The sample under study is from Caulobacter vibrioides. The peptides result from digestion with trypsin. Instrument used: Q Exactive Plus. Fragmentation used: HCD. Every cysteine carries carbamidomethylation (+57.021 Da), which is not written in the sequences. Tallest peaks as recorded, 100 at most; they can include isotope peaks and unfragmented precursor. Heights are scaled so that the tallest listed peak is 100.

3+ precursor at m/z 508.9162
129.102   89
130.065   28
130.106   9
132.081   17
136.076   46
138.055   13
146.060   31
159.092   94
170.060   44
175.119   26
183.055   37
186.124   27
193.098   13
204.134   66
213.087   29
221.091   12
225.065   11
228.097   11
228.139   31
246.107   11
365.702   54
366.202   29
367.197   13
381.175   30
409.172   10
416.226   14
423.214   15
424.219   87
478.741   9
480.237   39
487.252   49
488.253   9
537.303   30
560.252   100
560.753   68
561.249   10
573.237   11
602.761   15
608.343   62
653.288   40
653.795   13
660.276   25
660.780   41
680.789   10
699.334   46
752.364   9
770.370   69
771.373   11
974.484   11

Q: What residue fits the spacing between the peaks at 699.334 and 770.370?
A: A gap of 71.036 fits alanine (A), residue mass 71.037.

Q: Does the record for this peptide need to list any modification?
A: Yes. Reportable: oxidation on M9.

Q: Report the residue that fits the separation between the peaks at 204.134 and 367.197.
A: Peak-to-peak difference 163.063; matches tyrosine (Y), residue mass 163.063.

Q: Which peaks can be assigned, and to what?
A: 129.10 y1-H2O | 130.11 y1-H2O iso1 | 136.08 imm(Y) | 186.12 y2-H2O | 204.13 y2 | 367.20 y3 | 424.22 y4 | 487.25 b5 | 488.25 b5 iso1 | 537.30 y5 | 608.34 y6 | 699.33 b7 | 752.36 b8-H2O | 770.37 b8 | 771.37 b8 iso1

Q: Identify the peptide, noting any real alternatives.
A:
- KATGEPDAM(ox)AIGYGK (confidence 0.99)